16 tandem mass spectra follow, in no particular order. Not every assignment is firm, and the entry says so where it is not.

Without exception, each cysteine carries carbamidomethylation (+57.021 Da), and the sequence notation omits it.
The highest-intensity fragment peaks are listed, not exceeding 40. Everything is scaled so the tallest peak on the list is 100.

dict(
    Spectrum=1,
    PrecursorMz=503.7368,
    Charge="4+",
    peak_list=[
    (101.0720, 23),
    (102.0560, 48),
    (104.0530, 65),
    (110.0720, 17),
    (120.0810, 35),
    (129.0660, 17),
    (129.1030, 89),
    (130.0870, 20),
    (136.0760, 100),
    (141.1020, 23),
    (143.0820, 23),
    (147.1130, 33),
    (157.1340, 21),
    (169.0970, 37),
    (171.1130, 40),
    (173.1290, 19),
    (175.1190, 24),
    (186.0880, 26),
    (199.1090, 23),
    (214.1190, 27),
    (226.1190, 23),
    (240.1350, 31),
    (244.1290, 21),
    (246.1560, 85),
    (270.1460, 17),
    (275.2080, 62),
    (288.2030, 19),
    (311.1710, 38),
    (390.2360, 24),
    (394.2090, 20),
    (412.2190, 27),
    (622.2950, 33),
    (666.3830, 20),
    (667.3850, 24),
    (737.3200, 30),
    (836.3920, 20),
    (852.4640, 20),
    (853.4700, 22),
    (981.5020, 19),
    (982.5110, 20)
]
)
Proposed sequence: MGAGPGPRPHSMVDFNDAR
Match confidence: 90%
Mass error: +1.4 ppm
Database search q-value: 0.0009
Identified fragments:
- imm. M, 104.0530
- imm. H, 110.0720
- imm. F, 120.0810
- y1, 175.1190
- internal GAG, 186.0880
- internal AGP, 226.1190
- y2, 246.1560
- y5, 622.2950
- y6, 737.3200
- y7, 836.3920

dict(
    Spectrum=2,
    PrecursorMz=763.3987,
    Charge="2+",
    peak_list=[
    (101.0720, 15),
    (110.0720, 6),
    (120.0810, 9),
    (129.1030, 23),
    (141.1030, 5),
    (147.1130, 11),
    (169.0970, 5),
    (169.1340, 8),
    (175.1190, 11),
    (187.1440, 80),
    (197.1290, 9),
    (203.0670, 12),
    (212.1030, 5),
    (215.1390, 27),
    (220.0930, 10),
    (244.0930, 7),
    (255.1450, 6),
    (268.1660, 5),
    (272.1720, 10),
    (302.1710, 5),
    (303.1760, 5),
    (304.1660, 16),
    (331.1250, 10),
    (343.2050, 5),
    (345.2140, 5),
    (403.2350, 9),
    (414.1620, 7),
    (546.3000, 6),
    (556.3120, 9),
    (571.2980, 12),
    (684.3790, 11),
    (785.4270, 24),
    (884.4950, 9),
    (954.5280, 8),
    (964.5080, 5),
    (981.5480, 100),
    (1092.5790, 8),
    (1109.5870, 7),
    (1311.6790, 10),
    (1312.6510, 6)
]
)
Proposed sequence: TISDQPVTLNNAPR
Match confidence: 99%
Mass error: -4.4 ppm
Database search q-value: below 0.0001
Identified fragments:
- imm. Q, 101.0720
- internal AP-CO, 141.1030
- internal AP, 169.0970
- y1, 175.1190
- a2, 187.1440
- b2-H2O, 197.1290
- internal SD, 203.0670
- b2, 215.1390
- internal DQ, 244.0930
- y2-NH3, 255.1450
- y2, 272.1720
- b3, 302.1710
- internal SDQ, 331.1250
- y3, 343.2050
- y10-H2O²⁺, 546.3000
- y5, 571.2980
- y6, 684.3790
- y7, 785.4270
- y8, 884.4950
- y9, 981.5480
- y10-NH3, 1092.5790

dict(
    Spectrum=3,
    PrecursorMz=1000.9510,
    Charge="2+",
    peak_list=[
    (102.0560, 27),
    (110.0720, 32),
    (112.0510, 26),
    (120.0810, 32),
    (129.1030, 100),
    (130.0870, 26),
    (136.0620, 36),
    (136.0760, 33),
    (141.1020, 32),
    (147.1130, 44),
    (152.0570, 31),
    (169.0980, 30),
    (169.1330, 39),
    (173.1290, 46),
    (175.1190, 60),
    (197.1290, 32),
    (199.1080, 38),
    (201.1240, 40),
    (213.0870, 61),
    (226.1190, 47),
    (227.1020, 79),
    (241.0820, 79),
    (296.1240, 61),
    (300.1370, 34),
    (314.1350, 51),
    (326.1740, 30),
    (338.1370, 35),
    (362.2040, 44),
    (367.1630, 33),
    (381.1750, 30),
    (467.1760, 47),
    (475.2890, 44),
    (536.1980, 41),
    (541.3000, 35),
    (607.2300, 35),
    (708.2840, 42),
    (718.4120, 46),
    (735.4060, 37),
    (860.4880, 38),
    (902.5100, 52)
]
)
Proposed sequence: [Acetyl]-S[Phospho]EPESATAAM[Oxidation]GIGSVLNTK
Match confidence: 90%
Mass error: +3.2 ppm
Identified fragments:
- imm. E, 102.0560
- y1-H2O, 129.1030
- y1-NH3, 130.0870
- y1, 147.1130
- b2-H3PO4, 241.0820
- internal PES-H2O, 296.1240
- internal PES, 314.1350
- b3-H3PO4, 338.1370
- y3, 362.2040
- b4-H3PO4, 467.1760
- y4, 475.2890
- y7, 718.4120

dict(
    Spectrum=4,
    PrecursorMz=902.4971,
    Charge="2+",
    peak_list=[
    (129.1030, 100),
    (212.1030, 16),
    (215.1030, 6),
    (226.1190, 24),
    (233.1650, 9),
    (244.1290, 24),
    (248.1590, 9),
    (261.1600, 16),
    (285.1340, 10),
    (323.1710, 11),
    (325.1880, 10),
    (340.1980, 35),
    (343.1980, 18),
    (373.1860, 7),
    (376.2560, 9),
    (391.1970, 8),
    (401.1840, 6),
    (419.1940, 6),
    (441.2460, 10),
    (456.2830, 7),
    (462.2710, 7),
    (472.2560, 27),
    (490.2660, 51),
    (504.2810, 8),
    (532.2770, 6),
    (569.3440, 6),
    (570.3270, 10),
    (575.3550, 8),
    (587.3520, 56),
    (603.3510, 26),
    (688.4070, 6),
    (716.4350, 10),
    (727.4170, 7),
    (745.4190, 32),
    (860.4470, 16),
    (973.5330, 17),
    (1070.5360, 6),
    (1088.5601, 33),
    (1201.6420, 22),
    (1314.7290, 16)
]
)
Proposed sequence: VDKFLIDLDGTPNKTK
Match confidence: 99%
Mass error: +1.0 ppm
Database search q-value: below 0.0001
Identified fragments:
- y1-H2O, 129.1030
- internal PN, 212.1030
- b2, 215.1030
- internal FL-CO, 233.1650
- internal DK, 244.1290
- y2, 248.1590
- internal FL, 261.1600
- b3-H2O, 325.1880
- internal PNK, 340.1980
- b3, 343.1980
- y3, 376.2560
- internal DKF, 391.1970
- internal TPNK, 441.2460
- a4, 462.2710
- b4-H2O, 472.2560
- b4, 490.2660
- internal DKFL, 504.2810
- y5-H2O, 569.3440
- y5-NH3, 570.3270
- a5, 575.3550
- y5, 587.3520
- b5, 603.3510
- b6, 716.4350
- y7-H2O, 727.4170
- y7, 745.4190
- y8, 860.4470
- y9, 973.5330
- y10, 1088.5601
- y11, 1201.6420
- y12, 1314.7290

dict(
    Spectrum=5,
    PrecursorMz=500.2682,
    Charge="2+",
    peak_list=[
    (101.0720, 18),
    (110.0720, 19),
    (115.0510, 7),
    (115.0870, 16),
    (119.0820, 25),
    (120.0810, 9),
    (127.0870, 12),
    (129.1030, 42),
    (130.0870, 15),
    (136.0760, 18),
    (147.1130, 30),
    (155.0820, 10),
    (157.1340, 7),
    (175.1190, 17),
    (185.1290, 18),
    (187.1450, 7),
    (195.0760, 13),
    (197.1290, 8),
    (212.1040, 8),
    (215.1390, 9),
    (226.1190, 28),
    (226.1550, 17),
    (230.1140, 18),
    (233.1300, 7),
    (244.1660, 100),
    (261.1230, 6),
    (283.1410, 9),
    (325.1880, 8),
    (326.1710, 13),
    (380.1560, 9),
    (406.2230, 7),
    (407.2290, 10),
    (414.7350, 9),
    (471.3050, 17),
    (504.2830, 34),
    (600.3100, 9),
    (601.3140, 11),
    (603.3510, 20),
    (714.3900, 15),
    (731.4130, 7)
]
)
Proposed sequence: GGGPQVPYPK
Match confidence: 99%
Mass error: +3.3 ppm
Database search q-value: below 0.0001
Identified fragments:
- imm. Q, 101.0720
- b2, 115.0510
- internal GP-CO, 127.0870
- y1-H2O, 129.1030
- y1-NH3, 130.0870
- imm. Y, 136.0760
- y1, 147.1130
- internal GP, 155.0820
- internal VP, 197.1290
- internal GGP, 212.1040
- internal PQ, 226.1190
- y2-H2O, 226.1550
- internal PY-CO, 233.1300
- y2, 244.1660
- internal PY, 261.1230
- internal GPQ, 283.1410
- internal PQV, 325.1880
- b5-NH3, 380.1560
- y7-NH3²⁺, 406.2230
- y3, 407.2290
- y7²⁺, 414.7350
- y4, 504.2830
- y5, 603.3510
- y6-NH3, 714.3900
- y6, 731.4130

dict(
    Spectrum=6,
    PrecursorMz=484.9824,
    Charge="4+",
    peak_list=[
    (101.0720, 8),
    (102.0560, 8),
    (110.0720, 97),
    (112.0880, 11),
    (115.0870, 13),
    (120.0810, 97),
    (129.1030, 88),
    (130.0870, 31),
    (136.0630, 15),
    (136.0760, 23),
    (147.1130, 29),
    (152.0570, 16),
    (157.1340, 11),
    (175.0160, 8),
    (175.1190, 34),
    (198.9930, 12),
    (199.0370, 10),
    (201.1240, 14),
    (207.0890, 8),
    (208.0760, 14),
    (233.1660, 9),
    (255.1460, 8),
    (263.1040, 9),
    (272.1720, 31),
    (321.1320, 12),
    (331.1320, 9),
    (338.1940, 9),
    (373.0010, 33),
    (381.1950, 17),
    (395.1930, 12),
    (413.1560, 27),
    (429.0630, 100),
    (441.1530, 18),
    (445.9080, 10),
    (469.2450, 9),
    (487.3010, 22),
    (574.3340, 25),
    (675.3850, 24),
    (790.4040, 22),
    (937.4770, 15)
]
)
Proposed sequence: LAS[Phospho]HHNFIFDTSSKPR
Match confidence: 99%
Mass error: +0.6 ppm
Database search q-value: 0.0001
Identified fragments:
- imm. H, 110.0720
- imm. R-NH3, 112.0880
- imm. F, 120.0810
- a2, 157.1340
- y1, 175.1190
- y2-NH3, 255.1460
- internal FD, 263.1040
- y2, 272.1720
- y6²⁺, 338.1940
- b7-H3PO4²⁺, 395.1930
- y8²⁺, 469.2450
- y4, 487.3010
- y5, 574.3340
- y6, 675.3850
- y7, 790.4040
- y8, 937.4770

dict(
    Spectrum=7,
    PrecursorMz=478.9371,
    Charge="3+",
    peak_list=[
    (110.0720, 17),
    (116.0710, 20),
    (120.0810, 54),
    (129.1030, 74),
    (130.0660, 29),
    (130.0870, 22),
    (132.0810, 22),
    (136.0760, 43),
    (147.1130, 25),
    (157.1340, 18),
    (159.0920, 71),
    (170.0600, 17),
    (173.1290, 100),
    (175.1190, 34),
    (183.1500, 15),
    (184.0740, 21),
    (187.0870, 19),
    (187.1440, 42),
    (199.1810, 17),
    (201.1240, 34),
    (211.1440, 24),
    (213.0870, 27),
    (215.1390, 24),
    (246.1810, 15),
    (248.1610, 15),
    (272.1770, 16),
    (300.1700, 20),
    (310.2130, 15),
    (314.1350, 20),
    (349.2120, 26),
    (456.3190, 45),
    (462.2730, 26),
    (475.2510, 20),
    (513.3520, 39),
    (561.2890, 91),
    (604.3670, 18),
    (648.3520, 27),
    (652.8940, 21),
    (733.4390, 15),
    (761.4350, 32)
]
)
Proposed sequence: KGYLWLIPDTTK
Match confidence: 99%
Mass error: -1.7 ppm
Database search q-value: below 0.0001
Identified fragments:
- y2-NH3²⁺, 116.0710
- y1-H2O, 129.1030
- y1-NH3, 130.0870
- imm. Y, 136.0760
- y1, 147.1130
- imm. W, 159.0920
- y2, 248.1610
- internal PDT, 314.1350
- y3, 349.2120
- b4, 462.2730
- y5, 561.2890
- b5, 648.3520
- a6, 733.4390
- b6, 761.4350

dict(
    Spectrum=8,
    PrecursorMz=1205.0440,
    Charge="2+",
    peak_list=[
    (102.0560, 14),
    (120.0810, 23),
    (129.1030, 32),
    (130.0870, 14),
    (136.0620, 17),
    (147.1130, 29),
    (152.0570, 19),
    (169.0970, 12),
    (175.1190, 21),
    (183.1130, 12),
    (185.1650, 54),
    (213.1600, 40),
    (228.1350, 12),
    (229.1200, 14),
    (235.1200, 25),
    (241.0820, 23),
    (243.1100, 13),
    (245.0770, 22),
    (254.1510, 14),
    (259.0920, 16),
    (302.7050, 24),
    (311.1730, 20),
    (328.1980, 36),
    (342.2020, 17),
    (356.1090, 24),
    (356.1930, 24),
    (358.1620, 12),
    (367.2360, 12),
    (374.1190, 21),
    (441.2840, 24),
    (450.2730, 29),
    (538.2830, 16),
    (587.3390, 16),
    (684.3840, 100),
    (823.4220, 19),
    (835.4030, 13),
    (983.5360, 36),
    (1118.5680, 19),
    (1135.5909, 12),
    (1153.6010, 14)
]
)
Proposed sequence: LVEEDENDTITS[Phospho]PTTPHFGVK
Match confidence: 85%
Alternatives: something unlisted 15%
Mass error: -2.1 ppm
Identified fragments:
- imm. E, 102.0560
- imm. F, 120.0810
- y1-H2O, 129.1030
- y1-NH3, 130.0870
- y1, 147.1130
- a2, 185.1650
- b2, 213.1600
- internal VE, 229.1200
- internal PH, 235.1200
- internal EE-H2O, 241.0820
- internal ED, 245.0770
- internal EE, 259.0920
- b3, 342.2020
- internal EED-H2O, 356.1090
- internal VEE, 358.1620
- internal EED, 374.1190
- y4, 450.2730
- y5, 587.3390
- y6, 684.3840
- y9, 983.5360
- y11-H3PO4, 1153.6010

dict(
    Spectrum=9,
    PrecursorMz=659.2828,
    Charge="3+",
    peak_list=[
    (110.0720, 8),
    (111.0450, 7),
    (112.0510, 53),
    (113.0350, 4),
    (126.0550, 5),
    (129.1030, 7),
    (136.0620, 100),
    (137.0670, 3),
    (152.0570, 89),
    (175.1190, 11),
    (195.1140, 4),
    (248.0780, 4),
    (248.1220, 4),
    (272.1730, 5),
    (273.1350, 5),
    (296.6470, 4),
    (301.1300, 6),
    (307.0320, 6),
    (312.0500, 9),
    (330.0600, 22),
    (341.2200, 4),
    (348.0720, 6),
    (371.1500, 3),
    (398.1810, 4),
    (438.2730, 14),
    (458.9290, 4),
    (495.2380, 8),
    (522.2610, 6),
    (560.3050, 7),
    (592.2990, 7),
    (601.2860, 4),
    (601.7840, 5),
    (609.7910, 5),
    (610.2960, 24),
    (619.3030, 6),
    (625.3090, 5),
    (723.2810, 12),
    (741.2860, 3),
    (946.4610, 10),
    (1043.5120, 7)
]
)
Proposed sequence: HYPPPPQS[Phospho]AGSSAT[Phospho]PPPK
Match confidence: 40%
Alternatives: HYPPPPQSAGS[Phospho]SAT[Phospho]PPPK 15%; HYPPPPQSAGSS[Phospho]AT[Phospho]PPPK 15%; HYPPPPQS[Phospho]AGSS[Phospho]ATPPPK 5%; something unlisted 25%
Identified fragments (first sequence):
- imm. H, 110.0720
- y1-H2O, 129.1030
- b4²⁺, 248.1220
- a2, 273.1350
- b5²⁺, 296.6470
- b2, 301.1300
- y3, 341.2200
- b3, 398.1810
- y4, 438.2730
- b4, 495.2380
- b5, 592.2990
- y5-H2O, 601.2860

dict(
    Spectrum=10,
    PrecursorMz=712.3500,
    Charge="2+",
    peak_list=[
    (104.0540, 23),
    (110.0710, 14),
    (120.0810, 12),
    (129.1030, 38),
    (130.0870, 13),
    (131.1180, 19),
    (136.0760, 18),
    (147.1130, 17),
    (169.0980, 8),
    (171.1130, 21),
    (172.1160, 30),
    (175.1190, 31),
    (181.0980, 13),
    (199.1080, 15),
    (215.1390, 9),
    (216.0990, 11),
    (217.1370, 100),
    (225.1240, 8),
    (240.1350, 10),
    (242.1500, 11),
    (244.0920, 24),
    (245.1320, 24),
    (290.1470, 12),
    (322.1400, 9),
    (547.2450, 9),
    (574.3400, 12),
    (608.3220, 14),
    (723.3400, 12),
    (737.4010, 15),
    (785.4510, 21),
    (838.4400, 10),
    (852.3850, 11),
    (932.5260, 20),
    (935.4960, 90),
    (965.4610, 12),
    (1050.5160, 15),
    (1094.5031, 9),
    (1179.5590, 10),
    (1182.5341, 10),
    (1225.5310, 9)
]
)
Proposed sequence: MLEDPTYNSVVR
Match confidence: 99%
Mass error: +2.9 ppm
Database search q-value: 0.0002
Identified fragments:
- imm. M, 104.0540
- imm. Y, 136.0760
- internal PT-CO, 171.1130
- y1, 175.1190
- internal PT-H2O, 181.0980
- internal PT, 199.1080
- a2, 217.1370
- b2, 245.1320
- y5, 574.3400
- y6, 737.4010
- y7, 838.4400
- y8, 935.4960
- y9, 1050.5160
- y10, 1179.5590

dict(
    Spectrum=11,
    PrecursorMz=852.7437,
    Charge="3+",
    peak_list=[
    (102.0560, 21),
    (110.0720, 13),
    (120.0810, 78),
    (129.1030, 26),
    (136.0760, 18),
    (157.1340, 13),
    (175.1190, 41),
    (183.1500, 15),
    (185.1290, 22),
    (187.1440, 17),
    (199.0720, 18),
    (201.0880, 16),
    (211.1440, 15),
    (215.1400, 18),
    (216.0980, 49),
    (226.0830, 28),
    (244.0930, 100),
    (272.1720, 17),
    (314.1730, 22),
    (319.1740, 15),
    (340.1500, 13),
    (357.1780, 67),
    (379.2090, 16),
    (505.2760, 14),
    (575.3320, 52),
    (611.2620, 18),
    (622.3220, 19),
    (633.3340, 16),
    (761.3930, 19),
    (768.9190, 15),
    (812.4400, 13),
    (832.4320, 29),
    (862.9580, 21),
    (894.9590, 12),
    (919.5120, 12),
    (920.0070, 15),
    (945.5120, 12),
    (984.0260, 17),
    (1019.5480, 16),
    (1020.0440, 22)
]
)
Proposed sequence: NELAELTS[Phospho]PTLTRPGSM[Oxidation]SPVGFR
Match confidence: 40%
Alternatives: NELAELTSPTLTRPGSM[Oxidation]S[Phospho]PVGFR 30%; NELAELT[Phospho]SPTLTRPGSM[Oxidation]SPVGFR 5%; NELAELTSPTLTRPGS[Phospho]M[Oxidation]SPVGFR 5%; something unlisted 20%
Identified fragments (first sequence):
- imm. E, 102.0560
- imm. F, 120.0810
- internal LA-CO, 157.1340
- y1, 175.1190
- internal LA, 185.1290
- internal LT-CO, 187.1440
- internal AE, 201.0880
- internal LT, 215.1400
- a2, 216.0980
- b2-H2O, 226.0830
- b2, 244.0930
- internal ELA, 314.1730
- b3-NH3, 340.1500
- b3, 357.1780
- y3, 379.2090
- y5, 575.3320
- y14²⁺, 761.3930
- y8-CH4SO, 832.4320
- y17-H3PO4²⁺, 894.9590

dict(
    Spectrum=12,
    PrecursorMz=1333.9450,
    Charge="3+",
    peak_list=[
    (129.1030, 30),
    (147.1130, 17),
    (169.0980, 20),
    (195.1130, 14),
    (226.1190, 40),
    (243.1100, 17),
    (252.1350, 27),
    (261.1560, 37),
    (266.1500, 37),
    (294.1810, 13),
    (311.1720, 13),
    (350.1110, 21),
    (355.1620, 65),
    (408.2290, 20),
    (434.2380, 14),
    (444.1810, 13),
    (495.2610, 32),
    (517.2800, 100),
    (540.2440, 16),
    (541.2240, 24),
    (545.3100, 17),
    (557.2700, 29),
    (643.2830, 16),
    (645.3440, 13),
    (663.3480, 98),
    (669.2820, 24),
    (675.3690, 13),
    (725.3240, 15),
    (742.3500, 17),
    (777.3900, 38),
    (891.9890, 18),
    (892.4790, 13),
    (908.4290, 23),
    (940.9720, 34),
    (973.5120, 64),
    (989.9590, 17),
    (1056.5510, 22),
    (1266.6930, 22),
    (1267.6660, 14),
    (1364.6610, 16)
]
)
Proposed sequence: SNQNLNAGVTPAADADQPQEPPAPAT[Phospho]PIT[Phospho]PVNPASFNK
Match confidence: 85%
Alternatives: SNQNLNAGVT[Phospho]PAADADQPQEPPAPATPIT[Phospho]PVNPASFNK 5%
Mass error: +1.1 ppm
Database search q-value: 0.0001
Identified fragments (first sequence):
- y1-H2O, 129.1030
- y1, 147.1130
- internal PA, 169.0980
- internal PP, 195.1130
- internal QP, 226.1190
- internal NQ, 243.1100
- y2, 261.1560
- internal PPA, 266.1500
- internal PVN, 311.1720
- internal PAT[Phospho], 350.1110
- internal PQE, 355.1620
- y3, 408.2290
- internal PPAPA, 434.2380
- b4, 444.1810
- y4, 495.2610
- b5-NH3, 540.2440
- internal PAADAD, 541.2240
- b5, 557.2700
- y6, 663.3480
- b7-NH3, 725.3240
- b7, 742.3500
- y7, 777.3900
- y18-H3PO4²⁺, 940.9720
- y9, 973.5120
- y18²⁺, 989.9590
- y10-H3PO4, 1056.5510
- y12-H3PO4, 1266.6930
- y12, 1364.6610

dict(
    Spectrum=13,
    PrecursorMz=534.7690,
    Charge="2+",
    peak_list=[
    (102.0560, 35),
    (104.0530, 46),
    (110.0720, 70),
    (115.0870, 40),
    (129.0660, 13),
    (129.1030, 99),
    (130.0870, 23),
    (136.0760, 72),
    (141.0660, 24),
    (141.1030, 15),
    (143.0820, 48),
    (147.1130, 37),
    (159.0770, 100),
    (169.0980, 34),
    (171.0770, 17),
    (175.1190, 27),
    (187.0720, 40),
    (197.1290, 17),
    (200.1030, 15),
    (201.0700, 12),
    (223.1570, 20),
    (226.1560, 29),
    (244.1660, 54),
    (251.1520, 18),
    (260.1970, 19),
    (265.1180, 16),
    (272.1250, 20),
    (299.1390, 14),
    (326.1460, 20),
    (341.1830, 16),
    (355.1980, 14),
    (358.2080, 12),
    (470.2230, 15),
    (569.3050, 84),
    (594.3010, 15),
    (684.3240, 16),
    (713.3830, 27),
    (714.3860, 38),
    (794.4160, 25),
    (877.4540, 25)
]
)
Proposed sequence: AAELDPNNPK
Match confidence: 99%
Mass error: -1.2 ppm
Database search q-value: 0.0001
Identified fragments:
- imm. E, 102.0560
- a2, 115.0870
- y1-H2O, 129.1030
- y1-NH3, 130.0870
- b2, 143.0820
- y1, 147.1130
- y2-H2O, 226.1560
- y2, 244.1660
- b3, 272.1250
- internal PNN, 326.1460
- y3-NH3, 341.1830
- y3, 358.2080
- y5, 569.3050
- y6, 684.3240

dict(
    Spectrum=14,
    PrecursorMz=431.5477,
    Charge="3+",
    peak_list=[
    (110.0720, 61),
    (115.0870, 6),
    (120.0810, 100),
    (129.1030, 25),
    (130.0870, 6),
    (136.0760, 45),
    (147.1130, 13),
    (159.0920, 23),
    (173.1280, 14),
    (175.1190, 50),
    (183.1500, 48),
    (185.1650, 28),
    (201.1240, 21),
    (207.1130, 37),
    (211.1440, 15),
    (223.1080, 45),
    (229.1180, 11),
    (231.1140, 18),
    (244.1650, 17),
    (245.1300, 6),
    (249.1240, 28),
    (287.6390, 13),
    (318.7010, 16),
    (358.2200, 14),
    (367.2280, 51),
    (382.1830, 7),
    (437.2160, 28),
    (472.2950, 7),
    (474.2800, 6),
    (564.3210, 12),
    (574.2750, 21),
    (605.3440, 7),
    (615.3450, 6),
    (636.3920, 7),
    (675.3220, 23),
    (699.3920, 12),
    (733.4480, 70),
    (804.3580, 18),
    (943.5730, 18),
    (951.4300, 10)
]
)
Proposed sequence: IVEFETHFDR
Match confidence: 99%
Mass error: +1.2 ppm
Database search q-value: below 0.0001
Identified fragments:
- imm. H, 110.0720
- imm. F, 120.0810
- y1, 175.1190
- a2, 185.1650
- y4²⁺, 287.6390
- y3, 437.2160
- y4, 574.2750
- y5, 675.3220
- y6, 804.3580
- y7, 951.4300

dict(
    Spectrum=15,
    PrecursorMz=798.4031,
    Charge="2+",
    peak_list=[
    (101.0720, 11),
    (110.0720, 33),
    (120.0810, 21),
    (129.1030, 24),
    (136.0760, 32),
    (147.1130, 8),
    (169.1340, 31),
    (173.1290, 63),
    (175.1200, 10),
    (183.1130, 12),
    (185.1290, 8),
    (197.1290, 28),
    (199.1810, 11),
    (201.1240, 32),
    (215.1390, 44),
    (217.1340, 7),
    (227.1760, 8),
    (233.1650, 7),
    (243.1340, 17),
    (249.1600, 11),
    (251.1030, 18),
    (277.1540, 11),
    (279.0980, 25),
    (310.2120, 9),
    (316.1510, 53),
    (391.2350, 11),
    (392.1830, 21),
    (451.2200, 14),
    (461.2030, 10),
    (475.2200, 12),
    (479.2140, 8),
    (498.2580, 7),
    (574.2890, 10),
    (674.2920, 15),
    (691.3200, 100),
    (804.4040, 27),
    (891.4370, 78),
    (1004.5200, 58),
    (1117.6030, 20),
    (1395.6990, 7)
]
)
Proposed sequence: TVDYLLSLPTCTGR
Match confidence: 90%
Mass error: -6.8 ppm
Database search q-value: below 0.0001
Identified fragments:
- imm. Y, 136.0760
- a2, 173.1290
- y1, 175.1200
- b2-H2O, 183.1130
- internal LL-CO, 199.1810
- b2, 201.1240
- internal LL, 227.1760
- internal YL-CO, 249.1600
- internal DY-CO, 251.1030
- internal YL, 277.1540
- internal DY, 279.0980
- b3, 316.1510
- internal DYL, 392.1830
- a4, 451.2200
- b4-H2O, 461.2030
- b4, 479.2140
- b5-H2O, 574.2890
- y6-NH3, 674.2920
- y6, 691.3200
- y7, 804.4040
- y8, 891.4370
- y9, 1004.5200
- y10, 1117.6030
- y12, 1395.6990

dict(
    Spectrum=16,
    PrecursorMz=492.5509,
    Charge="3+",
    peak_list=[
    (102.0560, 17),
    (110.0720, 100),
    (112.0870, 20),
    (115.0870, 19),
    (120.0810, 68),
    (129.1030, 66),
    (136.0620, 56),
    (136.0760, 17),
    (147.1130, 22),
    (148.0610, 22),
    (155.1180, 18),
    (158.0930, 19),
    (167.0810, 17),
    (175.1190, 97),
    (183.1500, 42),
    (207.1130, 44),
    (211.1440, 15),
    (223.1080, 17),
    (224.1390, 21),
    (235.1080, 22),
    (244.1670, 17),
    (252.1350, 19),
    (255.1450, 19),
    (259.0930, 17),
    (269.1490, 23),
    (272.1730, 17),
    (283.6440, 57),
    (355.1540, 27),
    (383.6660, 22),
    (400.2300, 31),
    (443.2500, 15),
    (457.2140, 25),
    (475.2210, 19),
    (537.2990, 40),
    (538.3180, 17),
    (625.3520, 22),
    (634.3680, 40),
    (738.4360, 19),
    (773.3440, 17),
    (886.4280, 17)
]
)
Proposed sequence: ARNDHDGAS[Phospho]SLPR
Match confidence: 55%
Alternatives: ARNDHDGASS[Phospho]LPR 35%
Identified fragments (first sequence):
- imm. H, 110.0720
- imm. R-NH3, 112.0870
- y1-NH3, 158.0930
- y1, 175.1190
- y2-NH3, 255.1450
- y2, 272.1730
- b6²⁺, 355.1540
- b7²⁺, 383.6660
- b4, 457.2140

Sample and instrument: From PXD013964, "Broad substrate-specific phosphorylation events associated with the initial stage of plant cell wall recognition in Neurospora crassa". The biological source of the sample is Neurospora crassa. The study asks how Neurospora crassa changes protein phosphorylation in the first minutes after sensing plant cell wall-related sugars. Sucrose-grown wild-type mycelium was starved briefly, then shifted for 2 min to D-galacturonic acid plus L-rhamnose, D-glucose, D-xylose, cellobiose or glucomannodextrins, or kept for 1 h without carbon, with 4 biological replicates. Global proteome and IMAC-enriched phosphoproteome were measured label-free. Cleaved with trypsin. Instrument of acquisition: Q Exactive.